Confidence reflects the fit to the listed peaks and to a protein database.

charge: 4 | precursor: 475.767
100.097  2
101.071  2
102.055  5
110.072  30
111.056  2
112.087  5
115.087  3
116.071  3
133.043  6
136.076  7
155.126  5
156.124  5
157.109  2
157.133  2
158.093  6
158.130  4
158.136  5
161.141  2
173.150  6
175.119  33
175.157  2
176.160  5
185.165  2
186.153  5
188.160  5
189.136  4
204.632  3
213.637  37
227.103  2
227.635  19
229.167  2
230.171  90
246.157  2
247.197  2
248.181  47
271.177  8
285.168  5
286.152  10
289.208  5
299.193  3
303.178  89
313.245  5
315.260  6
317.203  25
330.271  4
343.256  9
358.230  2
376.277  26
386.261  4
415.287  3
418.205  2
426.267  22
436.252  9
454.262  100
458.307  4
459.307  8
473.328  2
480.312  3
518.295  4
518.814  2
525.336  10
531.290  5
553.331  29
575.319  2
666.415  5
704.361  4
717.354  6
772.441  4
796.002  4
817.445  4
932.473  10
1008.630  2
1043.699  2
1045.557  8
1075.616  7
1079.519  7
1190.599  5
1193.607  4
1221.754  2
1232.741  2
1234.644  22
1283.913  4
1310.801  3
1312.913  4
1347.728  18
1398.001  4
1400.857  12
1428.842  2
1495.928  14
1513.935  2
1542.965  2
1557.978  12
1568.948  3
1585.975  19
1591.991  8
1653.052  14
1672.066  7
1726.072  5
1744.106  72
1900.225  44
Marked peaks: y1 +R at 175.119 | y2 +Q at 303.178 | y3 +D at 418.205 | y4 +L at 531.290 | y6 +GE at 717.354 | y8 +C(cam)K(tmt) at 1234.644 | y9 +L at 1347.728 | b1 +(tmt)-S at 317.203 | b2 +H at 454.262 | b2++ at 227.635 | b3 +V at 553.331 | b4 +L at 666.415 | y1-H2O at 157.109 | y1-NH3 at 158.093 | y2-H2O at 285.168 | y2-NH3 at 286.152 | b2-H2O at 436.252 | a1 at 289.208 | a2 at 426.267 | a3 at 525.336 | int K(tmt)G at 415.287 | int C(cam)K(tmt) at 518.295 | int C(cam)K(tmt)G at 575.319 | int C(cam)K(tmt)GE at 704.361 | imm Q at 101.071 | imm E at 102.055 | imm H at 110.072 | imm R-NH3 at 112.087 | imm C(cam) at 133.043 | intact tag at 230.171
Plausible peptides:
  (tmt)-SHVLC(cam)K(tmt)GELDQR (confident)
Modified residues: a TMT 6/10/11-plex tag on the N-terminus, carbamidomethylation on C5 and a TMT 6/10/11-plex tag on K6; Matched intensity: 51%; Bond coverage: 9 of 11; Taxon: Homo sapiens; Precursor neutral mass: 1899.039 Da

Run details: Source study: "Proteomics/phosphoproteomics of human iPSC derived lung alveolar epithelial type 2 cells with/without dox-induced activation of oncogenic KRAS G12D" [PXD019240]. Source organism: Homo sapiens. Enzymatic digestion was performed using trypsin. Instrument = Q Exactive HF-X. Peaks come from MaxQuant's processed lists, in which most multiply charged fragments are given as 1+.